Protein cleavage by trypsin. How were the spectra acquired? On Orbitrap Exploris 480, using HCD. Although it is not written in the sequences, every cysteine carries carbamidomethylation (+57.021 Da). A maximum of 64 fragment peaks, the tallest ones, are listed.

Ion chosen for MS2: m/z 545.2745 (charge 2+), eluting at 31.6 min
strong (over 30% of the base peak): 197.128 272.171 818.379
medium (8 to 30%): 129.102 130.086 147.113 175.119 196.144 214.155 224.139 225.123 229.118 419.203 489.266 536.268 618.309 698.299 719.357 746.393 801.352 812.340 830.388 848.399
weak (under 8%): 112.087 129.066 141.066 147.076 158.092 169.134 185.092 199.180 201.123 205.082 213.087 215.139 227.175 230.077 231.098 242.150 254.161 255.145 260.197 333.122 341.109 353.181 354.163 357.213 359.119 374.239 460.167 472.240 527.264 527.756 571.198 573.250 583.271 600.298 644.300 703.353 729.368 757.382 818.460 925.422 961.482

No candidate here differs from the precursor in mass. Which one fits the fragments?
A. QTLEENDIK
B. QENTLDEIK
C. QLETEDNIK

C
The b and y ions that match come to 6 for A, 3 for B and 10 for C.

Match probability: 99%
Peak assignments:
y1-18: 129.10
y1-17: 130.09
y1: 147.11
a2: 214.16
b2-18: 224.14
b2-17: 225.12
b2: 242.15
y2: 260.20
int. EDN-18: 341.11
b3-18: 353.18
b3-17: 354.16
y3-17: 357.21
int. EDN: 359.12
y3: 374.24
int. TEDN: 460.17
b4: 472.24
y4: 489.27
p-18^2+: 536.27
b5-18: 583.27
y5-18: 600.30
y5: 618.31
b6-18: 698.30
y6: 719.36
b7-18: 812.34
y7-18: 830.39
y7: 848.40
b8-18: 925.42
y8: 961.48